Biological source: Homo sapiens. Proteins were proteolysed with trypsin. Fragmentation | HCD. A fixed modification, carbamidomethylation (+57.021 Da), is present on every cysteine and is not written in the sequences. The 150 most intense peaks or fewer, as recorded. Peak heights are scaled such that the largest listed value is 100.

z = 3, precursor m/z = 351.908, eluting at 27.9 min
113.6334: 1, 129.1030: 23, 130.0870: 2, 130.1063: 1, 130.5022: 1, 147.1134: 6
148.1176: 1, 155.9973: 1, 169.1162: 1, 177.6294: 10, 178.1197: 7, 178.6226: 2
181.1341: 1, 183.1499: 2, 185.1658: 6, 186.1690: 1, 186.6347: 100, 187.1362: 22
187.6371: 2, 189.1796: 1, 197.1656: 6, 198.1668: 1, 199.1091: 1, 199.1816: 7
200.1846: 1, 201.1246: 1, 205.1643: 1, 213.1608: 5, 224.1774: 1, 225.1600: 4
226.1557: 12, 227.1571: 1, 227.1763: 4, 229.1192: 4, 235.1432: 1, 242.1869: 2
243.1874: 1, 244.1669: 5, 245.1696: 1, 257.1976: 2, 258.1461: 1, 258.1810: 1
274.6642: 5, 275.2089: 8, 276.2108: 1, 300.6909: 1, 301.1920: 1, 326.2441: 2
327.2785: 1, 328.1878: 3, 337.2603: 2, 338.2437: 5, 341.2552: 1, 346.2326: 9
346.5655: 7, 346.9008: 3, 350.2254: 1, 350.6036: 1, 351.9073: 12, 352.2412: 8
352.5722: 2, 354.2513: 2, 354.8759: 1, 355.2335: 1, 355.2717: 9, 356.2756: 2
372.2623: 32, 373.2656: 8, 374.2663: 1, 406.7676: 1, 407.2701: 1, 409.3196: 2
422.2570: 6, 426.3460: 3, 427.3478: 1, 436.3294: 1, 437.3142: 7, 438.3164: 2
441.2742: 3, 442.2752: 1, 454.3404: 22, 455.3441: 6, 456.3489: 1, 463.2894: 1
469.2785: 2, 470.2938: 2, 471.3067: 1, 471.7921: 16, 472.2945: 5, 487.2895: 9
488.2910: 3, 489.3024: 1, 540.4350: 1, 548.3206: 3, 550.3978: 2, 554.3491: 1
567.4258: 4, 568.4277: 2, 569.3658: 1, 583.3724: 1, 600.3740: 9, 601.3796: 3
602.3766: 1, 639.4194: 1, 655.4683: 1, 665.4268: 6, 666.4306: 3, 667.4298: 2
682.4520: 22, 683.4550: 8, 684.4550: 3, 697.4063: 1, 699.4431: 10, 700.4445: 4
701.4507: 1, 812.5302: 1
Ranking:
1. KLIVLDPKK	firm
Modified residues: none
Chemical formula: C50H92N12O12
Calculated monoisotopic mass: 1052.6958 Da
Explained intensity: 86%
Bond coverage: 7 of 8
From protein: Calcium/calmodulin-dependent protein kinase type IV (CAMK4, Q16566)
Protein positions: 279-287
Organism: Homo sapiens
Observed mass: 1052.702 Da
Fragment matches:
y(1)-H2O: 129.1030
y(1)-NH3: 130.0870
y(1)-H2O iso1: 130.1063
y(1): 147.1134
y(1) iso1: 148.1176
y(3)-NH3++: 178.1197
y(3)-NH3++ iso1: 178.6226
int. IV-CO: 185.1658
int. IV-CO iso1: 186.1690
y(3)++: 186.6347
y(3)++ iso1: 187.1362
y(3)++ iso2: 187.6371
int. LI-CO: 199.1816
int. LI-CO iso1: 200.1846
int. LD-CO: 201.1246
int. IV: 213.1608
b(2)-H2O: 224.1774
b(2)-NH3: 225.1600
int. PK: 226.1557
int. PK iso1: 227.1571
int. LI: 227.1763
int. LD: 229.1192
y(4)-H2O++: 235.1432
b(2): 242.1869
b(2) iso1: 243.1874
y(2)-H2O: 257.1976
y(2)-NH3: 258.1810
y(2): 275.2089
y(2) iso1: 276.2108
y(5)++: 300.6909
y(5)++ iso1: 301.1920
int. LIV: 326.2441
a(3): 327.2785
int. VLD: 328.1878
b(3)-H2O: 337.2603
b(3)-NH3: 338.2437
precursor-NH3+++: 346.2326
precursor-NH3+++ iso1: 346.5655
precursor-NH3+++ iso2: 346.9008
y(6)++: 350.2254
precursor+++: 351.9073
precursor+++ iso1: 352.2412
precursor+++ iso2: 352.5722
y(3)-H2O: 354.2513
y(3)-NH3: 355.2335
b(3): 355.2717
b(3) iso1: 356.2756
y(3): 372.2623
y(3) iso1: 373.2656
y(3) iso2: 374.2663
y(7)++: 406.7676
y(7)++ iso1: 407.2701
a(4): 426.3460
a(4) iso1: 427.3478
b(4)-H2O: 436.3294
b(4)-NH3: 437.3142
b(4)-NH3 iso1: 438.3164
int. IVLD: 441.2742
int. IVLD iso1: 442.2752
b(4): 454.3404
b(4) iso1: 455.3441
b(4) iso2: 456.3489
y(4)-H2O: 469.2785
y(4): 487.2895
y(4) iso1: 488.2910
b(5)-NH3: 550.3978
b(5): 567.4258
b(5) iso1: 568.4277
y(5): 600.3740
y(5) iso1: 601.3796
b(6)-NH3: 665.4268
b(6)-NH3 iso1: 666.4306
b(6)-NH3 iso2: 667.4298
b(6): 682.4520
b(6) iso1: 683.4550
b(6) iso2: 684.4550
y(6): 699.4431
y(6) iso1: 700.4445
y(6) iso2: 701.4507
y(7): 812.5302